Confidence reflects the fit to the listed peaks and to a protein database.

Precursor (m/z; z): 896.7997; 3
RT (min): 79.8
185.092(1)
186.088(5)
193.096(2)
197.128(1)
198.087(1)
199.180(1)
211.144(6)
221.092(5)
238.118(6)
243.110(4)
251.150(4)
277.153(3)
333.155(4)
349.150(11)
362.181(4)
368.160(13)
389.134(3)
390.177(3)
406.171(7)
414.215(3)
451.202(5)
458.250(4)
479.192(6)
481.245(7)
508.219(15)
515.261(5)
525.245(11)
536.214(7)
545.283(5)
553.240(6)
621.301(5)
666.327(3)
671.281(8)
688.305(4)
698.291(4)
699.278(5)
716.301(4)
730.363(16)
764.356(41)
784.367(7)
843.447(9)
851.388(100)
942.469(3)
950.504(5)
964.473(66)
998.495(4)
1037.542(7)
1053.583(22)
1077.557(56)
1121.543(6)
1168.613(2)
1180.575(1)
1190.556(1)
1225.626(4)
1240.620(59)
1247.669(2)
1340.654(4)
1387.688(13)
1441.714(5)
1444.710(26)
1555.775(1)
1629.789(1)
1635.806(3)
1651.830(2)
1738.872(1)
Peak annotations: 458.250 (y3 +PWR); 545.283 (y4 +S); 730.363 (y6 +GQ); 843.447 (y7 +L); 1053.583 (y9 +PL); 1168.613 (y10 +D); 1225.626 (y11 +G); 1340.654 (y12 +D); 1441.714 (y13 +T); 1651.830 (y15 +PI); 1738.872 (y16 +S); 251.150 (b2 +LH); 414.215 (b3 +Y); 515.261 (b4 +T); 950.504 (b8); 1037.542 (b9 +S); 1247.669 (b11 +PI); 1635.806 (b15)
Interpretation: LHYTPPLQSPITDGDPLLGQSPWR (0.99)
Modifications: none; Molecular formula: C123H186N32O36; Theoretical neutral mass: 2687.3708 Da; Precursor error: +2.4 ppm; Matched intensity: 15%; Backbone bonds with an ion: 14 of 23; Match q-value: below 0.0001; Protein match: Protein lin-9 homolog (Lin9, Q8C735); Taxon: Mus musculus; Residues the ladder does not order: L1-H2, P5-Q8, P10-I11, P16-L17, G19-Q20, P22-R24

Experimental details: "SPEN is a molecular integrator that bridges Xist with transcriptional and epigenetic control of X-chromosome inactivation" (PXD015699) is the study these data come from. Taxon: Mus musculus. Recorded for this sample: material: nuclear extract; extract: GFP-trap immunoprecipitate. The sample was digested using trypsin. Mass spectrometer: Q Exactive HF-X. Fragmentation method: HCD.